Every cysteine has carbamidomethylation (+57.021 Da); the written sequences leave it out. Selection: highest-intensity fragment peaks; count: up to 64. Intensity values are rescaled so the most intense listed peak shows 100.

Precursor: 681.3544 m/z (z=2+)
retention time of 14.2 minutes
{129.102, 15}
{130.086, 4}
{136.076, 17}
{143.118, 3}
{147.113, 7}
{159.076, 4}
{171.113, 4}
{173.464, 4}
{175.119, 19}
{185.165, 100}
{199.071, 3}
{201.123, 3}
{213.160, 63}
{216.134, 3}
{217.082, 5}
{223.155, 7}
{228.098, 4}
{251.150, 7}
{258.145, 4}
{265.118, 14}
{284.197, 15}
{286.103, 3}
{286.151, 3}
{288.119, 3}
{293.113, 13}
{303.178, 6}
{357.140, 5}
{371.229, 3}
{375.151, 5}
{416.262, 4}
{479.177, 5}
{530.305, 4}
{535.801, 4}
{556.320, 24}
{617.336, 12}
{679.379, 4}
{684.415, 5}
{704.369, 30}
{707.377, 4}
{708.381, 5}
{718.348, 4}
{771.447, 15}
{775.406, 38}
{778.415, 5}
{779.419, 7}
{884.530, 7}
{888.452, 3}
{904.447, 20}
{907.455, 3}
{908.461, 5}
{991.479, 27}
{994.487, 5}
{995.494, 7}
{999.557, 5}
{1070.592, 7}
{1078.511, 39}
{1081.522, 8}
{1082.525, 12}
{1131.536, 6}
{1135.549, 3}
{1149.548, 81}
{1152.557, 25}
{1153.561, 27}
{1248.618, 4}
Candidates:
  IVASSEASSNLQR: 0.99
PTMs: none; Chemical formula: C55H96N18O22; Theoretical neutral mass: 1360.6947 Da; Error: -0.3 ppm; Cleavages seen: 12 of 12; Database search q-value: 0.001; Peptide ends: one end was not made by the enzyme; Order taken from the database: none
Peak assignments: 185.17: a2, 1149.55: y11, 213.16: b2, 1078.51: y10, 775.41: y7, 704.37: y6, 991.48: y9, 904.45: y8, 175.12: y1, 284.20: b3, 617.34: y5, 303.18: y2, 1131.54: y11-18, 375.15: int ASSE, 217.08: int SE, 159.08: int AS, 258.15: int VAS, 1248.62: y12, 416.26: y3, 171.11: int VA, 530.31: y4, 286.15: y2-17, 288.12: int SEA, 143.12: int VA-28, 371.23: b4, 199.07: int SE-18

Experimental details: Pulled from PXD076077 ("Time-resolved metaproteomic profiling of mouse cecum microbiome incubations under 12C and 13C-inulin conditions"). The protease here was trypsin. Instrument: Orbitrap Fusion; fragmentation: HCD.